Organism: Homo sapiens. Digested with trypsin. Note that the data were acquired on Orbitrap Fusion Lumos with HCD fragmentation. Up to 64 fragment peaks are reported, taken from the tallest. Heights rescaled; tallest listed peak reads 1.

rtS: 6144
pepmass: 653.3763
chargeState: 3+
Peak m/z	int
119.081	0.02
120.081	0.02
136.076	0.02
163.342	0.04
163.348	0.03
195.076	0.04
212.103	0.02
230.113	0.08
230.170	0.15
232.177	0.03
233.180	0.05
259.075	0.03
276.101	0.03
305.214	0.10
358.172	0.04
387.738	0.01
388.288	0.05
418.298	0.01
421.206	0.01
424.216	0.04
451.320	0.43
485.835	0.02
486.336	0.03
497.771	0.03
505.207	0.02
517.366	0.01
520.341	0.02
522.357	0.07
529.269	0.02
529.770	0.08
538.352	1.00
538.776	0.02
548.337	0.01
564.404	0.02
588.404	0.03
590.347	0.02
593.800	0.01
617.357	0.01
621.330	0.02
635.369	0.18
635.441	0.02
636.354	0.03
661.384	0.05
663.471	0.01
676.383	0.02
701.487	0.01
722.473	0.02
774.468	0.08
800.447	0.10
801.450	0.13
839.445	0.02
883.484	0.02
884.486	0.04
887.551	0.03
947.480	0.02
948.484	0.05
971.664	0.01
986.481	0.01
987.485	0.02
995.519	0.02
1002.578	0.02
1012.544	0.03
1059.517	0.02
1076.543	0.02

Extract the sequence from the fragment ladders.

The uncharged mass of the precursor at m/z 653.3763 (3+) is 1957.107 Da.

y ions read from the C-terminal end; the starting point is water plus a proton (19.018):
y1 451.320: +432.302 = K(+304.21)
y2 522.357: +71.037 = A
y3 635.441: +113.084 = L/I
y4 722.473: +87.032 = S
Delta mass, final y ion to intact peptide (MH+): 1235.64 = a gap (residues unknown)

b series from the N-terminal end, starting value H+ (1.007):
b? 590.347: +589.340 = a gap that may be E + R, or V + W, after taking off the terminal +304.21 (this step gives no order)
b? 661.384: +71.037 = A
b? 774.468: +113.084 = L/I
b? 887.551: +113.083 = L/I
b? 1002.578: +115.027 = D

From b 1002.578, y 722.473 and the neutral mass: 234.07 = a gap that may be M(+15.99) + S (this step gives no order)

These steps get as far as [589.340]ALLD[234.07]SLAK[TMTpro], leaving the gaps open. L is written for L/I.

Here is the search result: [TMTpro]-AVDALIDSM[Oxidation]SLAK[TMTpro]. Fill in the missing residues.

589.340 Da is [TMTpro]-AVD, whose residues add up to 589.340.
234.07 Da is SM[Oxidation], whose residues add up to 234.067.
Its calculated mass is 1957.105 Da, and the precursor gives 1957.107.

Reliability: almost certain
Ions assigned:
- intact tag, 305.21
- y1, 451.32
- y2, 522.36
- b3, 590.35
- y3, 635.44
- b4, 661.38
- y10-NH3^2, 676.38
- y4, 722.47
- b5, 774.47
- b6, 887.55
- b7, 1002.58